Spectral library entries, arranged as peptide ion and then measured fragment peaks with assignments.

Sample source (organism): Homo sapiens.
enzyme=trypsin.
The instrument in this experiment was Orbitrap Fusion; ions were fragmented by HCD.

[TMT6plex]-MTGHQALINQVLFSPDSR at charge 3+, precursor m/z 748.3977
- 175.1187 = 9 <y1>
- 200.1029 = 4 <internal-QA>
- 226.2790 = 6
- 230.1695 = 9 <intact tag>
- 243.1084 = 8 <internal-NQ>
- 262.1506 = 47 <y2>
- 314.6753 = 13
- 328.6724 = 16 <b4²⁺>
- 337.1858 = 29
- 342.1764 = 4 <internal-NQV>
- 376.2756 = 7
- 378.7041 = 18
- 383.6938 = 4 <b5-H2O²⁺>
- 392.7015 = 93 <b5²⁺>
- 405.7112 = 4
- 414.2236 = 6
- 419.7089 = 6 <b6-NH3²⁺>
- 428.2200 = 100 <b6²⁺>
- 457.2036 = 8 <y4-NH3>
- 462.2563 = 5 <b2>
- 470.7634 = 7
- 474.2281 = 7 <y4>
- 484.7623 = 27 <b7²⁺>
- 519.2789 = 16 <b3>
- 534.3684 = 5
- 541.3032 = 4 <b8²⁺>
- 561.2612 = 9 <y5>
- 598.3264 = 7 <b9²⁺>
- 628.3430 = 8 <a4>
- 656.3373 = 36 <b4>
- 662.3534 = 5 <b10²⁺>
- 708.3311 = 14 <y6>
- 784.3989 = 9 <b5>
- 821.4128 = 24 <y7>
- 855.4375 = 9 <b6>
- 920.4842 = 13 <y8>
- 968.5186 = 7 <b7>
- 1048.5419 = 5 <y9>
- 1162.5825 = 17 <y10>
- 1275.6683 = 8 <y11>
Estimated probability: 99%